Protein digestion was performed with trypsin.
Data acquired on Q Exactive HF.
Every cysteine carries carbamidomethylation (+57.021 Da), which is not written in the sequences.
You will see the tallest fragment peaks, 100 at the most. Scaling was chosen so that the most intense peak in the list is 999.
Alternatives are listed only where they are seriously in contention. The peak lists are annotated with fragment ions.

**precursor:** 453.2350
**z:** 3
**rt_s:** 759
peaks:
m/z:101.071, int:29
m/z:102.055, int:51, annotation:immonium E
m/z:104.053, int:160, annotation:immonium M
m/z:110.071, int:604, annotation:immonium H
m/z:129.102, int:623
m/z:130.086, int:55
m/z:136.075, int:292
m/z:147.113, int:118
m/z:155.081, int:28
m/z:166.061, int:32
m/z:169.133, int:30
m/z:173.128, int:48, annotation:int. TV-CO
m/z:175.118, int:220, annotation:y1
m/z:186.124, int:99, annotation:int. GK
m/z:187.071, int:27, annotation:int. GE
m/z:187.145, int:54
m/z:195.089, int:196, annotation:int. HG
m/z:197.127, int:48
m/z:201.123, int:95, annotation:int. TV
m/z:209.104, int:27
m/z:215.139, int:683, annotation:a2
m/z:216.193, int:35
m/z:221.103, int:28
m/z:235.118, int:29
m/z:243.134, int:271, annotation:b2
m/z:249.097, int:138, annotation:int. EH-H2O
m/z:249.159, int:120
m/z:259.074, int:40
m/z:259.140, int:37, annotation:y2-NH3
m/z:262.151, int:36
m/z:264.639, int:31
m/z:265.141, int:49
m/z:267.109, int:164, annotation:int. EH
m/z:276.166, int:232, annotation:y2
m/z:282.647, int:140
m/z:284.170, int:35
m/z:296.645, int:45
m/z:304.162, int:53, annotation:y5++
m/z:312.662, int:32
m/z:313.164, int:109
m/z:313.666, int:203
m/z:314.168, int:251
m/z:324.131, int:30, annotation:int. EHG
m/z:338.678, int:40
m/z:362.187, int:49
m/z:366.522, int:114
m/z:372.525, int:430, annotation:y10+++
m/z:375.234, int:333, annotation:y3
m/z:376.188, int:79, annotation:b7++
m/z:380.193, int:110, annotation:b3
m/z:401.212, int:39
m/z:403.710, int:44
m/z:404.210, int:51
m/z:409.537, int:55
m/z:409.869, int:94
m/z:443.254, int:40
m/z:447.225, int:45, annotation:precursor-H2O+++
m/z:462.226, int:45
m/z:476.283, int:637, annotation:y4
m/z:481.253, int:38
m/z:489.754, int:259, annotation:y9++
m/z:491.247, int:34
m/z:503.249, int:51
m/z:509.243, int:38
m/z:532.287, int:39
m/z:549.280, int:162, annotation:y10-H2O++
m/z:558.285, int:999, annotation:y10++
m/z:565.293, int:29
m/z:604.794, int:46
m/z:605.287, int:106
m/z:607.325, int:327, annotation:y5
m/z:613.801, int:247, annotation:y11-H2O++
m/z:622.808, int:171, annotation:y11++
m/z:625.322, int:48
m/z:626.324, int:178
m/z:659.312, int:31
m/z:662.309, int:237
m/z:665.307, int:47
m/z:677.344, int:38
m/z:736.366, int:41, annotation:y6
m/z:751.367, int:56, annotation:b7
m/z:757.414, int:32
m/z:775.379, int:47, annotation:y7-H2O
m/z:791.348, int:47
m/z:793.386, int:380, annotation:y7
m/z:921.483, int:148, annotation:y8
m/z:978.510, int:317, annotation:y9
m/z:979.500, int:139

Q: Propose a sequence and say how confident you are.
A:
1) IEHGKGEMTVTR [very strong, 99%]